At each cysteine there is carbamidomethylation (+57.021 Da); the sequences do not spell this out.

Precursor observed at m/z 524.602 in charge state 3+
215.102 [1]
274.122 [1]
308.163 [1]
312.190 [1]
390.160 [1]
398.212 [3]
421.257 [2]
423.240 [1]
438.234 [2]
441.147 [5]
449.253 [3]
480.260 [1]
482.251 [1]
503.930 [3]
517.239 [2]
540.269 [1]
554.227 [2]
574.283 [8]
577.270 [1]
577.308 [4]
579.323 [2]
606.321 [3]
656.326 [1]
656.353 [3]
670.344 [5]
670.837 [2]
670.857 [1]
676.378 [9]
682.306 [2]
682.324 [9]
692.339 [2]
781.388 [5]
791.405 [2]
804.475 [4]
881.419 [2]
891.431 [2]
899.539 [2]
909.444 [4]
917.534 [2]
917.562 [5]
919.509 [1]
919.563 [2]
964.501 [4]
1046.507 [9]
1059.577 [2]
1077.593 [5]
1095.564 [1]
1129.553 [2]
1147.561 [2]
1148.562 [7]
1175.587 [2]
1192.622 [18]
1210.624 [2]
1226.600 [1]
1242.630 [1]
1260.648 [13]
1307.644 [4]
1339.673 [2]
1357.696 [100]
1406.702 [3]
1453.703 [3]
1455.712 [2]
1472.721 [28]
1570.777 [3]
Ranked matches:
#1 VDPLTHQVKICDF: 50%
#2 VDPLTHQVKLCDF: 50%
The I/L forms fit the peaks equally well.
Marked peaks (best match):
215.102: b2
274.122: IC internal
312.190: PLT internal
441.147: y3
449.253: PLTH internal
480.260: LTHQ internal
554.227: y4
574.283: y9++
577.308: PLTHQ internal
670.344: y11-H2O++
670.837: y11-NH3++
676.378: PLTHQV internal
682.324: y5
781.388: y6
791.405: b7
891.431: y7-H2O
909.444: y7
1046.507: y8
1129.553: y9-H2O
1147.561: y9
1242.630: y10-H2O
1260.648: y10
1339.673: y11-H2O
1357.696: y11
1406.702: b12
1455.712: y12-NH3
1472.721: y12

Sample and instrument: Taxon: Arabidopsis thaliana. For digestion, chymotrypsin was used.